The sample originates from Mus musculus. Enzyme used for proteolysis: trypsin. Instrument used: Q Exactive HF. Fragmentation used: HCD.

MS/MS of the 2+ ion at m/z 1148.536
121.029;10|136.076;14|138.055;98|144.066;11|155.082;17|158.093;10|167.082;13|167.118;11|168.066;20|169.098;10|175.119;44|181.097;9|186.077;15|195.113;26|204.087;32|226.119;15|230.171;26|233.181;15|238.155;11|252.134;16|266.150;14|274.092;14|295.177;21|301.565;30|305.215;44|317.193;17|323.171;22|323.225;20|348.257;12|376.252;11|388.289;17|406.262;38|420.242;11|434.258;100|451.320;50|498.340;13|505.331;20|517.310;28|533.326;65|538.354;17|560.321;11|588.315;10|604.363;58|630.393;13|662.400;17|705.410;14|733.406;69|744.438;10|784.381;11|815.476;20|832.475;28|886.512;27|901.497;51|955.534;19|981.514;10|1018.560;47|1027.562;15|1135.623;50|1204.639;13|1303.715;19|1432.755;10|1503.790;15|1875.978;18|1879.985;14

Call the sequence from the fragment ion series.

The precursor at m/z 1148.536 with charge 2+ has a neutral mass of 2295.057 Da.

The y series goes from the C-terminus, and its starting value is water plus a proton (19.018):
y1 175.119: +156.101 = R
y3 317.193: +142.074 = possibly A + A
y5 517.310: +200.117 = a gap (could be L/I + S, or T + V, in either order)
y6 630.393: +113.083 = L/I
y7 744.438: +114.045 = N
y8 815.476: +71.038 = A
y9 886.512: +71.036 = A
Between the last y ion and the whole peptide (MH+): 1409.55 = residues not identified by this step

b series, read from the N-terminus, beginning at a proton (1.007):
b1 434.258: +433.251 = E with the terminal +304.21
b2 533.326: +99.068 = V
b3 604.363: +71.037 = A
b4 733.406: +129.043 = E
b5 832.475: +99.069 = V

Joining the ladders at b 832.475 and y 886.512: 578.09 = residues not identified by this step

These steps get as far as [TMTpro]-EVAEV[578.09 Da]AANL[200.117 Da][142.074 Da]R, leaving the gaps open. Each L may be isoleucine.

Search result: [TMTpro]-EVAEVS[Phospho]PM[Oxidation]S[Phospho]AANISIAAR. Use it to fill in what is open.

578.09: S[Phospho]PM[Oxidation]S[Phospho], 578.085 by calculation
200.117: SI, 200.116 by calculation
142.074: AA, 142.074 by calculation
Whole peptide: calculated 2295.054 Da, measured 2295.057.

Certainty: 0.99
Ions assigned:
158.09: y1-NH3
175.12: y1
305.22: whole tag
317.19: y3
406.26: a1
434.26: b1
505.33: a2
517.31: y5
533.33: b2
604.36: b3
630.39: y6
705.41: a4
733.41: b4
744.44: y7
815.48: y8
832.48: b5
886.51: y9
901.50: b6-H3PO4
955.53: y10-H3PO4